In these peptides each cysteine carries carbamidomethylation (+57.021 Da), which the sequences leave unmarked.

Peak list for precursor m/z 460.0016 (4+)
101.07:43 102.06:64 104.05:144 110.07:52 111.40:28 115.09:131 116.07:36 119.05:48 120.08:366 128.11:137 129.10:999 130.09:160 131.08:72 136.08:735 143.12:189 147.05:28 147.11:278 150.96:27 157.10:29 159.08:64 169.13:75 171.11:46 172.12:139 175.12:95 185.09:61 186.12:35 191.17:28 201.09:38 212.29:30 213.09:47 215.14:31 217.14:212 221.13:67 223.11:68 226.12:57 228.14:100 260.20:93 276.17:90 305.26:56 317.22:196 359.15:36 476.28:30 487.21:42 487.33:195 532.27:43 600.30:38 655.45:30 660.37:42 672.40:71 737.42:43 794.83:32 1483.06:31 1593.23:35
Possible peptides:
  FKLDAGKDPQSYGIGLK [90%]
Formula: C84H133N21O25
Theoretical neutral mass: 1835.9781 Da
Precursor mass error: -0.5 ppm
Intensity explained: 57%
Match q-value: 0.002
Source protein: Electron transfer flavoprotein-ubiquinone oxidoreductase (fixC, Q0KC07)
Protein's organism: Cupriavidus necator
Measured neutral mass: 1835.977 Da
Order taken from the database: F1-K2, L3-Q10, S11-Y12, G13-I14
Annotated peaks: 101.07: immonium Q, 120.08: immonium F, 129.10: y1-H2O, 130.09: y1-NH3, 136.08: immonium Y, 147.11: y1, 186.12: b3-H2O++, 228.14: internal-GIG, 260.20: y2, 276.17: b2, 317.22: y3, 487.33: y5, 737.42: y7

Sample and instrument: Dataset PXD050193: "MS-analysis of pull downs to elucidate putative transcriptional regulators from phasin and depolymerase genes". Organism(s): Cupriavidus necator H16. Sample details: strain: Re2058/pCB113 (derived from H16); material: promoter pull-down eluate from crude protein extract; medium: mineral salts medium with canola oil and urea; treatment: promoter DNA pull-down. Proteins were digested with trypsin. Instrument of acquisition: Q Exactive HF. Peaks come from MaxQuant's processed lists, in which most multiply charged fragments are given as 1+.